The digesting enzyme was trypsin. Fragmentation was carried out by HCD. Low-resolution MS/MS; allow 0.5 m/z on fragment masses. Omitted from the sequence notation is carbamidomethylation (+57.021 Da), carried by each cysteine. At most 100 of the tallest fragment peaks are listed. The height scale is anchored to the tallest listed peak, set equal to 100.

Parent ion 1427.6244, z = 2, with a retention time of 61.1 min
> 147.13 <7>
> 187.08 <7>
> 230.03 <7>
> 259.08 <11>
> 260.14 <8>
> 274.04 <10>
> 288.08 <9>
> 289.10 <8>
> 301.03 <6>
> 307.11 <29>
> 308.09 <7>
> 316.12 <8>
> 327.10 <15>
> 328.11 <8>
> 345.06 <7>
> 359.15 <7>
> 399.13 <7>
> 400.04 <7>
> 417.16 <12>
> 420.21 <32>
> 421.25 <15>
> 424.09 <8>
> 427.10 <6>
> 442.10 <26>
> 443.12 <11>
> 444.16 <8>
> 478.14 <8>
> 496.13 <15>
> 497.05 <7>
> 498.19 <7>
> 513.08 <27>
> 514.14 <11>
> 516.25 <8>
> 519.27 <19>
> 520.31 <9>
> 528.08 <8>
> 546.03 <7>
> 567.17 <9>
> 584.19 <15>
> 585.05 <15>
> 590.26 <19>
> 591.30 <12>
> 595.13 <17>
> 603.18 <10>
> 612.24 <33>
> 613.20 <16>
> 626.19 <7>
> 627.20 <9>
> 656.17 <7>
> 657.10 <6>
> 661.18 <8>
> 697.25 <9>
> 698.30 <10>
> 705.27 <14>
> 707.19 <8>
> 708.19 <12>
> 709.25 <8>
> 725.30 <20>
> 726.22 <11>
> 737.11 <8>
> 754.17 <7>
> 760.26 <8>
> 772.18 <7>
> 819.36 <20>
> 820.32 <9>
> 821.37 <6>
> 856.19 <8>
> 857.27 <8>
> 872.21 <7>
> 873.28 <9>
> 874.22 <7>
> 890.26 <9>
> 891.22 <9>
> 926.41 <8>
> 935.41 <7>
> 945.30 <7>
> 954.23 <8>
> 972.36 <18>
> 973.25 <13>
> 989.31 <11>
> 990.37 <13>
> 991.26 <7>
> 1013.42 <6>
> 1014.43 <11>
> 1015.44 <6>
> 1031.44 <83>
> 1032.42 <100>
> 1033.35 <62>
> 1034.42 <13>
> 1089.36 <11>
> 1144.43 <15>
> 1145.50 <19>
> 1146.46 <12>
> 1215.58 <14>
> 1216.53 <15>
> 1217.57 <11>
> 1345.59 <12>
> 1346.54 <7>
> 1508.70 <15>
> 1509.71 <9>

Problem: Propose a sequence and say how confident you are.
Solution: VTGEEEDNDVCVYEALPDNDAVLCK
Reliability: 99%

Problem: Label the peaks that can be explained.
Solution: y1 at 147.13, a3 at 230.03, y2 at 307.11, a4 at 359.15, y3 at 420.21, b5-H2O at 498.19, b5 at 516.25, y4 at 519.27, y5 at 590.26, b6-H2O at 627.20, y6 at 705.27, b7 at 760.26, y7 at 819.36, y7 iso1 at 820.32, b8-H2O at 856.19, b9-NH3 at 972.36, b9-NH3 iso1 at 973.25, b9 at 989.31, y9-H2O at 1013.42, y9-NH3 at 1014.43, y9-NH3 iso1 at 1015.44, y9 at 1031.44, y10 at 1144.43, y11 at 1215.58

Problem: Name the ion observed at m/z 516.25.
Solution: That peak, m/z 516.25, is b5: the first 5 residues (VTGEE), charge 1+.

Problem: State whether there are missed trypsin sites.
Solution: None present.

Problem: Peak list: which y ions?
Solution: y1, y2, y3, y4, y5, y6, y7, y9, y10 and y11.